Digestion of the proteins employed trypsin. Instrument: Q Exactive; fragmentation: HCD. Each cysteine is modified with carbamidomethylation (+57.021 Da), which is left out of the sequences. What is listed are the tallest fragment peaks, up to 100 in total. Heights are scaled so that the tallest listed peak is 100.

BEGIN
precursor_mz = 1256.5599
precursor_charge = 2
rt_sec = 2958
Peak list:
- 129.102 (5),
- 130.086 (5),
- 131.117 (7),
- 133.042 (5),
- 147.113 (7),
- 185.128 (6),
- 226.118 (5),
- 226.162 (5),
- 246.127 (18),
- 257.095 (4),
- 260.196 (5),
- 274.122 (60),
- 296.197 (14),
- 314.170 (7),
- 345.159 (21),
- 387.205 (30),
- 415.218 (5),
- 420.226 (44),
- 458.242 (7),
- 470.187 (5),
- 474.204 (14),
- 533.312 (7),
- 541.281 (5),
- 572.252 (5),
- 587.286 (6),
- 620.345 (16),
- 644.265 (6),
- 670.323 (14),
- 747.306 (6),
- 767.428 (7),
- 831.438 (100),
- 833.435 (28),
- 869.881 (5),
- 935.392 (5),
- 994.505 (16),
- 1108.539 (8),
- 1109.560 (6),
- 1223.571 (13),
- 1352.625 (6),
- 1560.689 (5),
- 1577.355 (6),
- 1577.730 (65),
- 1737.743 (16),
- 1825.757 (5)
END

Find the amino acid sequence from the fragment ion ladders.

Precursor m/z = 1256.5599, charge = 2+, neutral mass = 2511.105 Da.

y ladder, starting at 19.018 for water plus a proton, read from the C-terminus:
y1 147.113: +128.095 = K
y2 260.196: +113.083 = L/I
y3 420.226: +160.030 = C(+57.02)
y4 533.312: +113.086 = L/I
y5 620.345: +87.033 = S
y7 831.438: +211.093 = maybe N + P; order not shown
y8 994.505: +163.067 = Y
y9 1108.539: +114.034 = N
y10 1223.571: +115.032 = D
y11 1352.625: +129.054 = E
y13 1577.730: +225.105 = maybe P + Q; order not shown
y14 1737.743: +160.013 = C(+57.02)
Final y -> MH+: 774.37 = unidentified residues

The b series goes from the N-terminus, and its starting value is a proton (1.007):
b2 274.122: +273.115 = maybe C(+57.02) + L/I, or S + W; order not shown
b3 387.205: +113.083 = L/I
b4 458.242: +71.037 = A
b5 587.286: +129.044 = E
b ion 935.392: +348.106 = unidentified residues

Between the cleavages of b 587.286 and y 1737.743, by the precursor mass: 188.09 = maybe S + T; order not shown

Result: [273.115 Da]LAE[188.09 Da]C[225.105 Da]EDNY[211.093 Da]SLCLK, incomplete where a mass is shown. Mass does not tell L from I, so L stands for either.

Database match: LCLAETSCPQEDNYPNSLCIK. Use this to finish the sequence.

- LC[Carbamidomethyl]: calculated 273.115, observed 273.115
- TS: calculated 188.080, observed 188.09
- PQ: calculated 225.111, observed 225.105
- PN: calculated 211.096, observed 211.093
Peptide mass: 2511.108 Da (calculated).

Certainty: confident
Fragment annotation:
y1-18 129.102
y1-17 130.086
imm(C(cam)) 133.042
y1 147.113
int LA 185.128
int PQ 226.118
a2 246.127
y2 260.196
b2 274.122
int LAE 314.170
int CLA 345.159
b3 387.205
int LAET 415.218
y3 420.226
b4 458.242
int PQED 470.187
int CLAE 474.204
y4 533.312
int PNSLC 572.252
b5 587.286
y5 620.345
b6-18 670.323
y7 831.438
b8 935.392
y8 994.505
y9 1108.539
y10 1223.571
y11 1352.625
y13-17 1560.689
y13 1577.730
y14 1737.743